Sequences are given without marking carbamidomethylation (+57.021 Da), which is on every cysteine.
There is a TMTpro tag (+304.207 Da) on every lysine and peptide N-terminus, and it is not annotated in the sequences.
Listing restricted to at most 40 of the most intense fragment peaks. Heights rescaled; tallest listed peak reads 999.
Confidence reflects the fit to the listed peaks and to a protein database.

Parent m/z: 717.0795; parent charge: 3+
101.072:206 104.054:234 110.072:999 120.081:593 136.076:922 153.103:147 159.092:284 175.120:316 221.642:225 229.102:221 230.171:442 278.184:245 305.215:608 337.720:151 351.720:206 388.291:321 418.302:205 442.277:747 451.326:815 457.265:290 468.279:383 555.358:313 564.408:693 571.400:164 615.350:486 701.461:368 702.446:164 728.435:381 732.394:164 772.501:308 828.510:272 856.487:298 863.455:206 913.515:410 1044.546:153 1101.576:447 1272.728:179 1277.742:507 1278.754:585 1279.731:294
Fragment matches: 451.326 -> y1, 564.408 -> y2, 701.461 -> y3, 772.501 -> y4, 468.279 -> b1, 615.350 -> b2, 728.435 -> b3, 856.487 -> b4, 913.515 -> b5, 1044.546 -> b6, 1101.576 -> b7, 101.072 -> imm(Q), 104.054 -> imm(M), 110.072 -> imm(H), 120.081 -> imm(F), 136.076 -> imm(Y), 305.215 -> tag ion
Likeliest peptide: YFLQGMGYIAHLK
ID confidence: firm, 99%
Calculated mass: 2148.2051 Da | Error: +5.4 ppm | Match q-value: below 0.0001 | Organism: Mus musculus | Measured neutral mass: 2148.217 Da

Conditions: The sample under study is from Mus musculus. Proteins were proteolysed with trypsin. Note that the instrument was Orbitrap Fusion Lumos.